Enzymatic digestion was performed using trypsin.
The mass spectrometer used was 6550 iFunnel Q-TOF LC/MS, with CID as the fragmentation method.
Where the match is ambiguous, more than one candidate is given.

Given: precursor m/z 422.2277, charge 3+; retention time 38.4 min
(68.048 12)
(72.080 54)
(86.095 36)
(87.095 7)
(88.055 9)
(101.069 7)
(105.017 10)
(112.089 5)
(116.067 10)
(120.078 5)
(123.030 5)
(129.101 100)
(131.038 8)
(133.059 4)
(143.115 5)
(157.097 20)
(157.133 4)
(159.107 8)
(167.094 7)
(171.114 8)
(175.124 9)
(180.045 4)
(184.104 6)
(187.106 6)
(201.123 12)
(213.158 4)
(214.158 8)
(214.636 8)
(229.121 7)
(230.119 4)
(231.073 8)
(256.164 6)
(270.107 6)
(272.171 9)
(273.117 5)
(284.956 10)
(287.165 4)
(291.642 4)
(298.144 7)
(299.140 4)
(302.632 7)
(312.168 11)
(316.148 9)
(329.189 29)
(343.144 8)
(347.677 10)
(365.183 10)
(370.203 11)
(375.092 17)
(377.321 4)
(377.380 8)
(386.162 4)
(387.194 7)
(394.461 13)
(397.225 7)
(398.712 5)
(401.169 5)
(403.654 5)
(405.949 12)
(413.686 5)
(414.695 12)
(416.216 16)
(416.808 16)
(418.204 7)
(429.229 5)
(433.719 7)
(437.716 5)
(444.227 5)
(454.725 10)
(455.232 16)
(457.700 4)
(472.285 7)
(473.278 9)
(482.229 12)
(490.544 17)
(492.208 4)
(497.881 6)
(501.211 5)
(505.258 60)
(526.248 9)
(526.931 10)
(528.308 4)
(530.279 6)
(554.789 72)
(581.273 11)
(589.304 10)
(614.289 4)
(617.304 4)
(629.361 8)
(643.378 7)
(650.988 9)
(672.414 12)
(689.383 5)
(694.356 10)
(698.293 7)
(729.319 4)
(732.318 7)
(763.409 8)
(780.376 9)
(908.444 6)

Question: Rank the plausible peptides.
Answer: GVVTDVIHDPGR, high, 99%

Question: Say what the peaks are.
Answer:
| m/z | ion |
|---|---|
| 72.080 | V immonium |
| 86.095 | L/I immonium |
| 129.101 | a2 |
| 157.097 | b2 |
| 201.123 | internal VT |
| 213.158 | internal VI |
| 256.164 | b3 |
| 270.107 | internal DPG |
| 312.168 | y3-NH3 |
| 316.148 | internal VTD |
| 329.189 | y3 |
| 347.677 | y6++ |
| 397.225 | y7++ |
| 416.216 | prec-H2O+++ |
| 429.229 | internal TDVI |
| 444.227 | y4 |
| 454.725 | y8++ |
| 505.258 | y9++ |
| 554.789 | y10++ |
| 581.273 | y5 |
| 694.356 | y6 |
| 908.444 | y8 |